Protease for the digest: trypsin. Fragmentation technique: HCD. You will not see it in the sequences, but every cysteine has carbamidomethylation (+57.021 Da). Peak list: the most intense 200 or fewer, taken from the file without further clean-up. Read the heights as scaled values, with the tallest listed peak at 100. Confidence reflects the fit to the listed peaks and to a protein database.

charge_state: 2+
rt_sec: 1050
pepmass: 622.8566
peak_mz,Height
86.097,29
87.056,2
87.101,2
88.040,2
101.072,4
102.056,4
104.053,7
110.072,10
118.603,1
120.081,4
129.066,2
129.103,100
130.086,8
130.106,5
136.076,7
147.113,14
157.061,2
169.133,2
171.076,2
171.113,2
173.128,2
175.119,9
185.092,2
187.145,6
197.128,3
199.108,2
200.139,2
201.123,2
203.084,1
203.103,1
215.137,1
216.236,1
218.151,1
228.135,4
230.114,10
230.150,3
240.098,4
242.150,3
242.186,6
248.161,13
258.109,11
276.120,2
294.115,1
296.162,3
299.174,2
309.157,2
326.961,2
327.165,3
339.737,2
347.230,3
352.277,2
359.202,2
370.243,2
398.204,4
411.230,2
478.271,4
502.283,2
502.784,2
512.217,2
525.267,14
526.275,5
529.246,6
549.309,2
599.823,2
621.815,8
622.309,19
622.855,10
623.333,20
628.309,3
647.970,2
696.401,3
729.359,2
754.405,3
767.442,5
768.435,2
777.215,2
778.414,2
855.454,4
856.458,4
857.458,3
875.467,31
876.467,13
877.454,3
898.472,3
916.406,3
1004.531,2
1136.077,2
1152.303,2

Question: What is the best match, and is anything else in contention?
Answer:
#1 AGLKPTQAMVTK - confident

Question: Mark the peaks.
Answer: 86.097 imm(L/I), 87.101 imm(L/I) 13C, 101.072 a2, 104.053 imm(M), 129.066 b2, 129.103 y1-H2O, 130.086 y1-NH3, 130.106 y1-H2O 13C, 147.113 y1, 230.150 y2-H2O, 242.150 b3, 248.161 y2, 309.157 internal PTQ-H2O, 327.165 internal PTQ, 347.230 y3, 370.243 b4, 398.204 internal PTQA, 478.271 y4, 502.283 y9²⁺, 502.784 y9²⁺ 13C, 529.246 internal PTQAM, 549.309 y5, 622.855 parent²⁺, 628.309 internal PTQAMV, 696.401 b7, 767.442 b8, 778.414 y7, 875.467 y8, 876.467 y8 13C, 898.472 b9

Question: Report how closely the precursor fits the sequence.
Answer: Since the calculated m/z is 622.8552, the error works out to +2.3 ppm.

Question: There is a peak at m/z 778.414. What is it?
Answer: m/z 778.414 corresponds to y7, i.e. the last 7 residues (TQAMVTK), charge 1+.

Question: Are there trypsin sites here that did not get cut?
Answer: None were missed.

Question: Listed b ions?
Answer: b2, b3, b4, b7, b8 and b9.